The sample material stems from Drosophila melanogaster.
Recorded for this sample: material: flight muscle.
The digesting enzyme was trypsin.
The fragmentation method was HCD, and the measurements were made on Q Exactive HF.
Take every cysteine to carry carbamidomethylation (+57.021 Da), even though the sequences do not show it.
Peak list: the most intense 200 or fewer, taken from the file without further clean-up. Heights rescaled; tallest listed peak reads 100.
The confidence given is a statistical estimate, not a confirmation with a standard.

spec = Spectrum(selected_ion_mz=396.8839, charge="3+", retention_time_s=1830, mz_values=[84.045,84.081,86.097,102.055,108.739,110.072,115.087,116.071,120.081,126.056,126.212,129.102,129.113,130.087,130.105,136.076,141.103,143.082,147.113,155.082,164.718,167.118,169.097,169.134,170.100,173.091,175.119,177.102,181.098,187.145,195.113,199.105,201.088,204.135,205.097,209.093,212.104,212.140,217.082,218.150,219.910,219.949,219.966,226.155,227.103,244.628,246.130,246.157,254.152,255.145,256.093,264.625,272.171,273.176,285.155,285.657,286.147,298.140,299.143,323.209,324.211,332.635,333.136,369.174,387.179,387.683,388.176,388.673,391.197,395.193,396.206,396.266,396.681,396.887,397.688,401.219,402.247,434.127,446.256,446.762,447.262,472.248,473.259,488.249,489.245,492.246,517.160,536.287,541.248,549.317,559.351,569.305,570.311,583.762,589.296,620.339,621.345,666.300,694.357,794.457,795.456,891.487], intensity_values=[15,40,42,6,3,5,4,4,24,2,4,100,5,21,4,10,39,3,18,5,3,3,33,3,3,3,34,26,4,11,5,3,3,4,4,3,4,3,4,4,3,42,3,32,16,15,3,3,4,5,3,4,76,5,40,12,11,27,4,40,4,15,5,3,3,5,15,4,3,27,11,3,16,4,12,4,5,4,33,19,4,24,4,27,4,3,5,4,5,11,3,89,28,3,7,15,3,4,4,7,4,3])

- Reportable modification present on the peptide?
  No modifications to list.

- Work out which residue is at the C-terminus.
  Arginine, symbol R.

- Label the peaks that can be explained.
  175.12 is y1, 272.17 is y2, 401.22 is y3, 472.25 is y4, 569.31 is y5, 285.16 is y5++, 794.46 is y7, 446.26 is y8++, 169.10 is b2, 298.14 is b3, 395.19 is b4, 492.25 is b5, 620.34 is b6, 255.15 is y2-NH3, 141.10 is a2, 396.89 is precursor+++, 323.21 is PPK internal, 84.05 is imm E-H2O, 84.08 is imm K-NH3, 102.06 is imm E, 129.11 is imm R, 170.10 is b2 iso1, 273.18 is y2 iso1, 285.66 is y5++ iso1, 299.14 is b3 iso1, 324.21 is PPK internal iso1, 446.76 is y8++ iso1, 447.26 is y8++ iso2, 570.31 is y5 iso1, 621.35 is b6 iso1, 795.46 is y7 iso1

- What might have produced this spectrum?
  PAEPPKPAEPR
P(correct): 0.99
Other candidates: -

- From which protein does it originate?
  Stress-induced-phosphoprotein 1 (Stip1, Q9VPN5), residues 151 to 161.

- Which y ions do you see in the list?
  y1, y2, y3, y4, y5, y7 and y8.

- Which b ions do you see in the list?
  b2, b3, b4, b5 and b6.